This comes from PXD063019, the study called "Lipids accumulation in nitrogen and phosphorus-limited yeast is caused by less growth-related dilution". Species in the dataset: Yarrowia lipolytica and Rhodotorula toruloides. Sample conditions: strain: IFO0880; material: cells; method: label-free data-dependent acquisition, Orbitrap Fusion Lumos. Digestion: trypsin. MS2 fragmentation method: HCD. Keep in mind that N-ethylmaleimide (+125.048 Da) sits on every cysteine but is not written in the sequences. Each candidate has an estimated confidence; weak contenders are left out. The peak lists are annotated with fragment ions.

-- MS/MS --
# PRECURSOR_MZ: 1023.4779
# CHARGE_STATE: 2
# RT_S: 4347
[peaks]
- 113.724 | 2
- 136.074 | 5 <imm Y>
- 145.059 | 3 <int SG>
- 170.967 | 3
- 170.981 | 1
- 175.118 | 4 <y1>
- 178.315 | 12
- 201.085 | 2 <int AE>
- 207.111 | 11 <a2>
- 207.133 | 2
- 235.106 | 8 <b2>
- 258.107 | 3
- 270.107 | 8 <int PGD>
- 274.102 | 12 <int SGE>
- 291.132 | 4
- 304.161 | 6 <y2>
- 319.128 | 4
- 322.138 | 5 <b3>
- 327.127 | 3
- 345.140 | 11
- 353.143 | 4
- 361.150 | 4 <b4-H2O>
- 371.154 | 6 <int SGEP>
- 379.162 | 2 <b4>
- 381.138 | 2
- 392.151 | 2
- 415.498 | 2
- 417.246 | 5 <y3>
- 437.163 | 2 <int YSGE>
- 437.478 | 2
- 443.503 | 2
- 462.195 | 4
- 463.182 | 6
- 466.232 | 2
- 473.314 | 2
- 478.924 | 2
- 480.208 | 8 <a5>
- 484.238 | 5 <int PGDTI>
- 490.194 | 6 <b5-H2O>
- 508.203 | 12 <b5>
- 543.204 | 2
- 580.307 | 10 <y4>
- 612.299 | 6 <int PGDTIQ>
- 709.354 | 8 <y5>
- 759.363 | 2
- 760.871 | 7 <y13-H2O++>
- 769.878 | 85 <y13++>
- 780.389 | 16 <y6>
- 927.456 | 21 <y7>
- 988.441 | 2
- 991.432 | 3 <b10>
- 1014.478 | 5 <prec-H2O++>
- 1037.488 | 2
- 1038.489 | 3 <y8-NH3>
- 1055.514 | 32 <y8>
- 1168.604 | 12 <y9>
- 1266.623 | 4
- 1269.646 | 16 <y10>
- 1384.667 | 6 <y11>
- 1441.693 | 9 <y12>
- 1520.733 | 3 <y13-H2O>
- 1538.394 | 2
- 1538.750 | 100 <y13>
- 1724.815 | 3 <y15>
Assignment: AYSGEPGDTIQFAEYIER - 99%
Modified residues: none
Formula: C91H132N22O32
Intensity explained: 83%
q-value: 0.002
Measured neutral mass: 2044.941 Da